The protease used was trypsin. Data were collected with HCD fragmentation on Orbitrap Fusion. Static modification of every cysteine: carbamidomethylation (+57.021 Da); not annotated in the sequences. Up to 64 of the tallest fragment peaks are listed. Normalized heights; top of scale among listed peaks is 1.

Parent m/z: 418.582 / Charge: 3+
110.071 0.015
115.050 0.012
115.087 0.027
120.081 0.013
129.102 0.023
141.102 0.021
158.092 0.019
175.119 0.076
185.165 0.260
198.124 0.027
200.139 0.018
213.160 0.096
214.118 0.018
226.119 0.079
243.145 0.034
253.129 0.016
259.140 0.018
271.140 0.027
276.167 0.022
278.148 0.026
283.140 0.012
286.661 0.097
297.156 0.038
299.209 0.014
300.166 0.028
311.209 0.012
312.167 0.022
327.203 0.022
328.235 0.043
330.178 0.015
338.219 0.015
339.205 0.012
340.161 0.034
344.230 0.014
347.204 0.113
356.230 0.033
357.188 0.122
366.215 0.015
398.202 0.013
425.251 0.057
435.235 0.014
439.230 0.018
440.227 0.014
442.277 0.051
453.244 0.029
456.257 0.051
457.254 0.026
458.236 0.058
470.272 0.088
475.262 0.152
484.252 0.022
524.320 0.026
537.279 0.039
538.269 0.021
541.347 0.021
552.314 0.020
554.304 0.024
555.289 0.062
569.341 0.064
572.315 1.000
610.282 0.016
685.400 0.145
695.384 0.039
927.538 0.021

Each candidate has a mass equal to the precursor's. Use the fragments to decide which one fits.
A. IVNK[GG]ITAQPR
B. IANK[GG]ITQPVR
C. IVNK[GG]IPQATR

IVNK[GG]IPQATR, option C. Matched fragment ions of the b and y series: 8 for A, 1 for B and 11 for C.

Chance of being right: 99%
Peak identities: 175.119 (y1), 276.167 (y2), 347.204 (y3), 475.262 (y4), 572.315 (y5), 286.661 (y5^2), 685.400 (y6), 927.538 (y7), 213.160 (b2), 327.203 (b3), 569.341 (b4), 158.092 (y1-NH3), 259.140 (y2-NH3), 330.178 (y3-NH3), 457.254 (y4-H2O), 458.236 (y4-NH3), 554.304 (y5-H2O), 555.289 (y5-NH3), 278.148 (y5-NH3^2), 552.314 (b4-NH3), 185.165 (a2), 299.209 (a3), 541.347 (a4), 198.124 (internal-PQ-CO), 214.118 (internal-VN), 226.119 (internal-PQ), 297.156 (internal-PQA), 328.235 (internal-K[GG]I-CO), 339.205 (internal-IPQ), 356.230 (internal-K[GG]I), 357.188 (internal-NK[GG]), 398.202 (internal-PQAT), 456.257 (internal-VNK[GG]), 470.272 (internal-NK[GG]I)